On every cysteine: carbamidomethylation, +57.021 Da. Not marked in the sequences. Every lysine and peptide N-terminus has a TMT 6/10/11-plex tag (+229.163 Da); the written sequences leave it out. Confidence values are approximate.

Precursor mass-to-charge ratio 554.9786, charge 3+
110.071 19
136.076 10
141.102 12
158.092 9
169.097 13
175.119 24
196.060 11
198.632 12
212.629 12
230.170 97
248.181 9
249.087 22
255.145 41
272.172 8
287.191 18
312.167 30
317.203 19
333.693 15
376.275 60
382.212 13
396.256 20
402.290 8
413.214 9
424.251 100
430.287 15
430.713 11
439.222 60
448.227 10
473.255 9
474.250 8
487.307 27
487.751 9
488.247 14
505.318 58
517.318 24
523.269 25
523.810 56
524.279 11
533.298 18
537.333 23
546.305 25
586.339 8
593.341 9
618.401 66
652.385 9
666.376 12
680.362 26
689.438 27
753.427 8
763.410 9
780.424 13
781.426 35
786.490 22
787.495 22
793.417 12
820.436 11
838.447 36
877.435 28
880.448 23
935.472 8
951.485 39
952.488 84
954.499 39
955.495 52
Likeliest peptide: GHLENN[Ammonia-loss]PALEK - 0.85; alternatively GHLEN[Ammonia-loss]NPALEK - 0.05
Modified residues: ammonia loss on N6; Molecular formula: C68[13C]8H121N17[15N]2O22; Explained intensity: 50%; Cleavages seen: 10 of 10; Observed mass: 1661.914 Da
Assigned peaks (top candidate): immonium H at 110.07, internal-PA-CO at 141.10, internal-PA at 169.10, b2^2 at 212.63, tag ion at 230.17, b1 at 287.19, b4^2 at 333.69, y1 at 376.28, a2 at 396.26, b2 at 424.25, b6-NH3^2 at 430.71, b6^2 at 439.22, y2-H2O at 487.31, b7^2 at 487.75, y2 at 505.32, b8^2 at 523.27, b3 at 537.33, y3 at 618.40, b4 at 666.38, y10-NH3^2 at 680.36, y4 at 689.44, b5 at 780.42, y5 at 786.49, y5 isotope at 787.50, b6 at 877.44

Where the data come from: The study covers Homo sapiens and Mus musculus. Sample conditions: method: TMT isobaric labelling, high pH reversed-phase fractionation, nanoLC-MS/MS DDA; fraction: fraction 10. The digesting enzyme was trypsin. The fragmentation method was HCD.